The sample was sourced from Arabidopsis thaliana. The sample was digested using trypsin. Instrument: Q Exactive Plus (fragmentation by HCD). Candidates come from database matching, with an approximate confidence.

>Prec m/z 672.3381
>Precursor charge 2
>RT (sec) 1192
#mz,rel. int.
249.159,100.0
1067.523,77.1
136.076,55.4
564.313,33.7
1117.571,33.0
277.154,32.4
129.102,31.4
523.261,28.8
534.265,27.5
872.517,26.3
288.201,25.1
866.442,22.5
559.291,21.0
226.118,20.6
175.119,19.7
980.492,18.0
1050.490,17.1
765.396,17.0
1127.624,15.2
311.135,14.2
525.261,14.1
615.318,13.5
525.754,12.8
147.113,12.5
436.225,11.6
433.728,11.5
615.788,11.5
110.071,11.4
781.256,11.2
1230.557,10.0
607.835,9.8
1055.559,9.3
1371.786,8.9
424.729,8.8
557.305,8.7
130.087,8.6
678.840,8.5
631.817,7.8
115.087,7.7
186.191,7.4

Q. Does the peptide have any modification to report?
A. Yes, record a diglycine remnant of ubiquitin on K6.

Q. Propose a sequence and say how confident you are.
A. LYSNTK[GG]SNFR
Assignment confidence: 0.99

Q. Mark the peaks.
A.
y(1): 175.119
y(3): 436.225
y(4): 523.261
y(5): 765.396
y(6): 866.442
y(6)^2+: 433.728
y(7): 980.492
y(8): 1067.523
y(8)^2+: 534.265
y(9)^2+: 615.788
b(2): 277.154
y(6)-H2O^2+: 424.729
y(8)-NH3: 1050.490
y(8)-H2O^2+: 525.261
y(8)-NH3^2+: 525.754
a(2): 249.159
imm. Y: 136.076

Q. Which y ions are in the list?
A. y1, y3, y4, y5, y6, y7, y8 and y9.

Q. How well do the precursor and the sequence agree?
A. We calculate m/z 672.3388, so the error is -1.0 ppm.